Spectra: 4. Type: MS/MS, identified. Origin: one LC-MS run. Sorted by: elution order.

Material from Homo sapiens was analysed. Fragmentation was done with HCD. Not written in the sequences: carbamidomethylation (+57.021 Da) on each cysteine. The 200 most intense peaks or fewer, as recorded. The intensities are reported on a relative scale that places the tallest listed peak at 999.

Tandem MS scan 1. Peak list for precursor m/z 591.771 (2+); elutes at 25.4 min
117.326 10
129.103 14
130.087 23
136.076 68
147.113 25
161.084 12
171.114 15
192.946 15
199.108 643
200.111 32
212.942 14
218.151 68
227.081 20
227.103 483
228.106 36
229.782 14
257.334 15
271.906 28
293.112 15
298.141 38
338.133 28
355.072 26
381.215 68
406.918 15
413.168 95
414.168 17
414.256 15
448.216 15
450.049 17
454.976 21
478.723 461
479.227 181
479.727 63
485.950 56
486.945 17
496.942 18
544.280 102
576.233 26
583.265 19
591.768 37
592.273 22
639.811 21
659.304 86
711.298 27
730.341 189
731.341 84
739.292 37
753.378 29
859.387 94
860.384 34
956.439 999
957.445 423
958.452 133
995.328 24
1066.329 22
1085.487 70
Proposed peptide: PEPEADYYAK (almost certain, 99%)
Monoisotopic mass: 1181.5241 Da
Protein's organism: Homo sapiens
Annotated peaks:
129.103	y1-H2O+
130.087	y1-NH3+
136.076	Imm-Y
147.113	y1+
199.108	a2+
200.111	a2+ isotope
218.151	y2+
227.103	b2+
228.106	b2+ isotope
298.141	int(PEA)
381.215	y3+
413.168	int(PEAD)
414.168	int(PEAD) isotope
478.723	y8++
479.227	y8++ isotope
479.727	y8++ 2nd isotope
544.280	y4+
576.233	int(PEADY)
583.265	p-NH3++
591.768	p++
592.273	p++ isotope
659.304	y5+
730.341	y6+
731.341	y6+ isotope
739.292	int(PEADYY)
859.387	y7+
860.384	y7+ isotope
956.439	y8+
957.445	y8+ isotope
958.452	y8+ 2nd isotope
1085.487	y9+

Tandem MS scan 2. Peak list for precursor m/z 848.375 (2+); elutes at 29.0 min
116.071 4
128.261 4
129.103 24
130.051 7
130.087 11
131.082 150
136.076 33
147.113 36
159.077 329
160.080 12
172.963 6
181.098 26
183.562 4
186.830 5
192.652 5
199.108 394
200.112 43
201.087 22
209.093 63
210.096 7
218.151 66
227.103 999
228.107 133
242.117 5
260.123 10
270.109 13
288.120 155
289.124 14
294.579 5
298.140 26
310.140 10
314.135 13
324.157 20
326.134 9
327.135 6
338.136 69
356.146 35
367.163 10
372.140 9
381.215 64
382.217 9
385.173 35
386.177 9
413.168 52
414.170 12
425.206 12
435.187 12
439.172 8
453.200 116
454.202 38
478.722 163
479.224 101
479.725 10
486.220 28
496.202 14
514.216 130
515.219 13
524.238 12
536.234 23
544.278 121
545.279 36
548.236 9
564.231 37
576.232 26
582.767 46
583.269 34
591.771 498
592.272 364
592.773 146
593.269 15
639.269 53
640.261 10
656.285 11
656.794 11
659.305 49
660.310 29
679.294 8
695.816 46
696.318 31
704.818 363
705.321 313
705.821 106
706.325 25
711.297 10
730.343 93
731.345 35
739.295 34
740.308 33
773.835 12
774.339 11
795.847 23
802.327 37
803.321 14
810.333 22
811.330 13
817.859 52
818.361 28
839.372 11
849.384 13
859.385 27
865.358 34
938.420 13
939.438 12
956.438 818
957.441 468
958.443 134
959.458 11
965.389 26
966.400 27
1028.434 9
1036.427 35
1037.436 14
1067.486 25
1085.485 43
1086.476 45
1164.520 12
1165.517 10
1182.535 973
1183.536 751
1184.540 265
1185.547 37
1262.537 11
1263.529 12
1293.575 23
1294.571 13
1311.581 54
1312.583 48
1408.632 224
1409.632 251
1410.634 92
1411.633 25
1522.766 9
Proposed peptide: SAEPEPEPEADYYAK (almost certain, 99%)
Monoisotopic mass: 1694.7312 Da
Protein's organism: Homo sapiens
Annotated peaks:
129.103	y1-H2O+
130.087	y1-NH3+
131.082	a2+
136.076	Imm-Y
147.113	y1+
159.077	b2+
160.080	b2+ isotope
199.108	int(EP-CO)
200.112	int(EP-CO) isotope
201.087	int(AE)
209.093	int(EP-H2O)
210.096	int(EP-H2O) isotope
218.151	y2+
227.103	int(EP)
228.107	int(EP) isotope
260.123	a3+
270.109	b3-H2O+
288.120	b3+
289.124	b3+ isotope
298.140	int(AEP)
324.157	int(PEP)
327.135	int(YY)
338.136	int(EPE-H2O)
356.146	int(EPE)
367.163	b4-H2O+
381.215	y3+
382.217	y3+ isotope
385.173	b4+
386.177	b4+ isotope
413.168	int(PEAD)
414.170	int(PEAD) isotope
453.200	int(EPEP)
454.202	int(EPEP) isotope
478.722	y8++
479.224	y8++ isotope
479.725	y8++ 2nd isotope
486.220	a5+
496.202	b5-H2O+
514.216	b5+
515.219	b5+ isotope
524.238	int(PEPEA)
544.278	y4+
545.279	y4+ isotope
576.232	int(PEADY)
582.767	y10-H2O++
583.269	y10-H2O++ isotope
591.771	y10++
592.272	y10++ isotope
592.773	y10++ 2nd isotope
639.269	int(PEPEAD)
659.305	y5+
660.310	y5+ isotope
679.294	int(PEPEPE)
695.816	y12-H2O++
696.318	y12-H2O++ isotope
704.818	y12++
705.321	y12++ isotope
705.821	y12++ 2nd isotope
706.325	y12++ 3rd isotope
730.343	y6+
731.345	y6+ isotope
739.295	int(PEADYY)
740.308	b7+
795.847	y14-H2O++
839.372	p-H2O++
859.385	y7+
938.420	y8-H2O+
956.438	y8+
957.441	y8+ isotope
958.443	y8+ 2nd isotope
966.400	b9+
1085.485	y9+
1164.520	y10-H2O+
1165.517	y10-H2O+ isotope
1182.535	y10+
1183.536	y10+ isotope
1184.540	y10+ 2nd isotope
1185.547	y10+ 3rd isotope
1293.575	y11-H2O+
1294.571	y11-H2O+ isotope
1311.581	y11+
1312.583	y11+ isotope
1408.632	y12+
1409.632	y12+ isotope
1410.634	y12+ 2nd isotope
1411.633	y12+ 3rd isotope

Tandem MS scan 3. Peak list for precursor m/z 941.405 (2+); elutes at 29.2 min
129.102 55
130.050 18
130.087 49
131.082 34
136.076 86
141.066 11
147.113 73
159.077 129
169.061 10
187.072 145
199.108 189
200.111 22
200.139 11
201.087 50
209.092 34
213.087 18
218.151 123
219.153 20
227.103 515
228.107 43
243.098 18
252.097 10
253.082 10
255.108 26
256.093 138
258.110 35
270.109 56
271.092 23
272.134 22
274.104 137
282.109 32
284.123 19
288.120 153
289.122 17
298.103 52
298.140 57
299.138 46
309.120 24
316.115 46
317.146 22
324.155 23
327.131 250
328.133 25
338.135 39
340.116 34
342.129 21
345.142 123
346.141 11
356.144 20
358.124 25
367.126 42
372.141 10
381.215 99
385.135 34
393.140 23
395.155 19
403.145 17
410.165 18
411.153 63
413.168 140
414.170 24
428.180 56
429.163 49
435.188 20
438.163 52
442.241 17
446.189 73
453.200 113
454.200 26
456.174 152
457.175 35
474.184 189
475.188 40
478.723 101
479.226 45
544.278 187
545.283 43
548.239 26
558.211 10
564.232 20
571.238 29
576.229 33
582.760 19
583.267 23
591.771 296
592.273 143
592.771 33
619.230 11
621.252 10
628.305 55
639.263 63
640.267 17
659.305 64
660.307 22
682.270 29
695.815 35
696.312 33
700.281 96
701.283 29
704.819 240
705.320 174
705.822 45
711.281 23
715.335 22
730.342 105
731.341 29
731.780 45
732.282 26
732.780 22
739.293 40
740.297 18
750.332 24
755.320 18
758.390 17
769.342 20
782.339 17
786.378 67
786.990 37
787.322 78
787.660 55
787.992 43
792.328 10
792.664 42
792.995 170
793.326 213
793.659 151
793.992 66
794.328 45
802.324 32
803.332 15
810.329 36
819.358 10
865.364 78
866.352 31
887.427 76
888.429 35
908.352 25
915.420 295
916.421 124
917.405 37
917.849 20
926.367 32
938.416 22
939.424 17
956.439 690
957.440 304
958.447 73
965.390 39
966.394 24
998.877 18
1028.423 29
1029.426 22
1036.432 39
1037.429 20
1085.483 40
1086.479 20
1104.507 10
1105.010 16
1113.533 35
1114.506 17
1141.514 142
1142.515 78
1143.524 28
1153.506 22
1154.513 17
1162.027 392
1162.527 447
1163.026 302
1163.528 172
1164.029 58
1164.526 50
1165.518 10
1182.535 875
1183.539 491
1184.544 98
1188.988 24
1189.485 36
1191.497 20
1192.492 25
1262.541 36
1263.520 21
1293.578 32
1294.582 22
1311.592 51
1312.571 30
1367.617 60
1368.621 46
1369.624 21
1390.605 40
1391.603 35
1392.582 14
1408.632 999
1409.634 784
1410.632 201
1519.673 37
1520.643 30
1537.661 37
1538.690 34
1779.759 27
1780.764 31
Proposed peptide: GESAEPEPEPEADYYAK (almost certain, 99%)
Monoisotopic mass: 1880.7952 Da
Protein's organism: Homo sapiens
Annotated peaks:
129.102	y1-H2O+
130.087	y1-NH3+
136.076	Imm-Y
147.113	y1+
159.077	a2+
169.061	b2-H2O+
187.072	b2+
199.108	int(EP-CO)
200.111	int(EP-CO) isotope
200.139	y2-H2O+
201.087	int(AE)
209.092	int(EP-H2O)
218.151	y2+
219.153	y2+ isotope
227.103	int(EP)
228.107	int(EP) isotope
256.093	b3-H2O+
270.109	int(ESA-H2O)
274.104	b3+
288.120	int(ESA)
289.122	int(ESA) isotope
298.103	int(EAD-H2O)
298.140	int(AEP)
316.115	int(EAD)
317.146	a4+
324.155	int(PEP)
327.131	b4-H2O+
328.133	b4-H2O+ isotope
338.135	int(EPE-H2O)
345.142	b4+
356.144	int(EPE)
381.215	y3+
413.168	int(PEAD)
414.170	int(PEAD) isotope
446.189	a5+
453.200	int(EPEP)
454.200	int(EPEP) isotope
456.174	b5-H2O+
457.175	b5-H2O+ isotope
474.184	b5+
475.188	b5+ isotope
478.723	y8++
479.226	y8++ isotope
544.278	y4+
545.283	y4+ isotope
571.238	b6+
576.229	int(PEADY)
582.760	y10-H2O++
583.267	y10-H2O++ isotope
591.771	y10++
592.273	y10++ isotope
592.771	y10++ 2nd isotope
639.263	int(PEPEAD)
640.267	int(PEPEAD) isotope
659.305	y5+
660.307	y5+ isotope
682.270	b7-H2O+
695.815	y12-H2O++
696.312	y12-H2O++ isotope
700.281	b7+
701.283	b7+ isotope
704.819	y12++
705.320	y12++ isotope
705.822	y12++ 2nd isotope
730.342	y6+
731.341	y6+ isotope
739.293	int(PEADYY)
740.297	int(PEADYY) isotope
769.342	y13++
956.439	y8+
957.440	y8+ isotope
958.447	y8+ 2nd isotope
1085.483	y9+
1086.479	y9+ isotope
1182.535	y10+
1183.539	y10+ isotope
1184.544	y10+ 2nd isotope
1293.578	y11-H2O+
1294.582	y11-H2O+ isotope
1408.632	y12+
1409.634	y12+ isotope
1410.632	y12+ 2nd isotope
1519.673	y13-H2O+
1520.643	y13-NH3+
1537.661	y13+

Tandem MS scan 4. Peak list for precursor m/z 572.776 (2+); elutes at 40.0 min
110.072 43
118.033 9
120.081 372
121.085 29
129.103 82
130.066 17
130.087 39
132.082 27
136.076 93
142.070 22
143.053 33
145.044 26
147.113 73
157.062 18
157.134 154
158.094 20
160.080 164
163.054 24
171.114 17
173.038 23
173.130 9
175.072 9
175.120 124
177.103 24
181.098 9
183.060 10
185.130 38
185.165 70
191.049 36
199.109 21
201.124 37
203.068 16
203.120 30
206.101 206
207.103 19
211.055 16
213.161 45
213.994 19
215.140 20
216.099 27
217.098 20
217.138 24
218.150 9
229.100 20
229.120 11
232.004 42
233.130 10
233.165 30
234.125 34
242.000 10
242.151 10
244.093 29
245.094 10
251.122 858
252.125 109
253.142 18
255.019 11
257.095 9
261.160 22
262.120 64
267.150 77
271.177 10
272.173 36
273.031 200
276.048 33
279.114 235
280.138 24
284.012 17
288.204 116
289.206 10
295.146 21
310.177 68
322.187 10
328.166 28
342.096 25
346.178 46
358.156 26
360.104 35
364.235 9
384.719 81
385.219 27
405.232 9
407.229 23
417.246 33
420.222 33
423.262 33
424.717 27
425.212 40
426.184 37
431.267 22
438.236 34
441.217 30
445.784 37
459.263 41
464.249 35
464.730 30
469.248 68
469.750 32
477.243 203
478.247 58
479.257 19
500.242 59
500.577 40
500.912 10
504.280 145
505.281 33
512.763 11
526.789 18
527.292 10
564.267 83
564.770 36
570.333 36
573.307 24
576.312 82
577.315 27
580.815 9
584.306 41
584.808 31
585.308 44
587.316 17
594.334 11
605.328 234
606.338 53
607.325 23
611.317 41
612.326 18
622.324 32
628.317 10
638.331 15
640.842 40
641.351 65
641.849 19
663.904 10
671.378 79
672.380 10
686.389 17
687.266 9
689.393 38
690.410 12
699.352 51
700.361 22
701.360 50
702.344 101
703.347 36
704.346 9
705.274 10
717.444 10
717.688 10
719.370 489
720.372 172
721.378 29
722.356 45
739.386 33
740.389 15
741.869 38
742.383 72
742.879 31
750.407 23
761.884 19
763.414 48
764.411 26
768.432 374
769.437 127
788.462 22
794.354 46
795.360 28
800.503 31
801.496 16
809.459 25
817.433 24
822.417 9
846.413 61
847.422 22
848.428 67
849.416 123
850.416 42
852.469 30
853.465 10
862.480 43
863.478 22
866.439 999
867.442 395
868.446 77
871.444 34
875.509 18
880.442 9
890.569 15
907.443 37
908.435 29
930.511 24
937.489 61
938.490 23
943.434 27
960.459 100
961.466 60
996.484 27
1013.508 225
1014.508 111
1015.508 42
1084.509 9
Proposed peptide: MFFNTSELR (almost certain, 99%)
Monoisotopic mass: 1143.5383 Da
Protein's organism: Homo sapiens
Annotated peaks:
120.081	Imm-F
121.085	Imm-F isotope
158.094	y1-NH3+
175.120	y1+
216.099	int(NT)
234.125	int(FN-CO)
251.122	a2+
252.125	a2+ isotope
262.120	int(FN)
267.150	int(FF-CO)
271.177	y2-NH3+
279.114	b2+
288.204	y2+
289.206	y2+ isotope
295.146	int(FF)
417.246	y3+
424.717	y7-H2O++
425.212	y7-NH3++
426.184	b3+
504.280	y4+
505.281	y4+ isotope
564.267	p-NH3++
564.770	p-NH3++ isotope
587.316	y5-H2O+
605.328	y5+
701.360	y6-H2O+
702.344	y6-NH3+
703.347	y6-NH3+ isotope
704.346	y6-NH3+ 2nd isotope
719.370	y6+
720.372	y6+ isotope
721.378	y6+ 2nd isotope
848.428	y7-H2O+
849.416	y7-NH3+
850.416	y7-NH3+ isotope
866.439	y7+
867.442	y7+ isotope
868.446	y7+ 2nd isotope
996.484	y8-NH3+
1013.508	y8+
1014.508	y8+ isotope
1015.508	y8+ 2nd isotope